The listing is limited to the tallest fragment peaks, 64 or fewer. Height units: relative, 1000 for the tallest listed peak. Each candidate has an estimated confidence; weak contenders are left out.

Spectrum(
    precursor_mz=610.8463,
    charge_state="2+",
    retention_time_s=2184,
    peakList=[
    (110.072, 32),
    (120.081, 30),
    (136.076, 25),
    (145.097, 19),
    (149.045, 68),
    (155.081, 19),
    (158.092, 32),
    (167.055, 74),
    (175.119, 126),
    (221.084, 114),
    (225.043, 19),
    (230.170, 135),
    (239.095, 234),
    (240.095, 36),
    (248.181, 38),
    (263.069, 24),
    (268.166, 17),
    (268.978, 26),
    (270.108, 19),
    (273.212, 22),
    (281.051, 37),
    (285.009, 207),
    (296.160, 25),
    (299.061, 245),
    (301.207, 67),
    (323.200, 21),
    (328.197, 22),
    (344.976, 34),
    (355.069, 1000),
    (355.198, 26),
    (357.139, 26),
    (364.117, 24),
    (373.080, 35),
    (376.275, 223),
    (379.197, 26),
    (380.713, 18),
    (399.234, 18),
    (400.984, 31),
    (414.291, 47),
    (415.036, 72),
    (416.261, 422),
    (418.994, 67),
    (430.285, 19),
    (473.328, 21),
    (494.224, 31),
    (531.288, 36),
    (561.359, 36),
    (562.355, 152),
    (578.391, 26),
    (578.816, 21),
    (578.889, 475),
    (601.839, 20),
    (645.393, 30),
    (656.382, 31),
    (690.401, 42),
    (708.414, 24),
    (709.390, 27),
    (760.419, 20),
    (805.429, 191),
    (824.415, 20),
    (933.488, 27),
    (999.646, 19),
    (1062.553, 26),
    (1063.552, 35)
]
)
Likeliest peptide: (+229.16)-ALFEN(+0.98)AGLR [99%]
Chemical formula: C52[13C]4H90N13[15N]O16
Calculated mass: 1219.6764 Da
Precursor error: +1.4 ppm
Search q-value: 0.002
Protein's organism: Oceanidesulfovibrio marinus
Order not fixed by the main ion series: A6-G7
Explained peaks: y1 +R = 175.12 | y4 +AGL = 416.26 | y5 +N(+0.98) = 531.29 | b1 +(+229.16)-A = 301.21 | b2 +L = 414.29 | b3 +F = 561.36 | b4 +E = 690.40 | b5 +N(+0.98) = 805.43 | b7 +AG = 933.49 | y1-17 = 158.09 | y3-17 = 328.20 | y4-17 = 399.23 | a1 = 273.21 | p-18^2+ = 601.84 | immonium F = 120.08 | tag ion = 230.17

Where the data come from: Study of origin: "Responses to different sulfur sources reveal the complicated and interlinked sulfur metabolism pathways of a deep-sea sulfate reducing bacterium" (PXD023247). Source species: Oceanidesulfovibrio marinus. The digestion used trypsin. Tandem mass spectra were obtained on Q Exactive Plus by means of HCD fragmentation.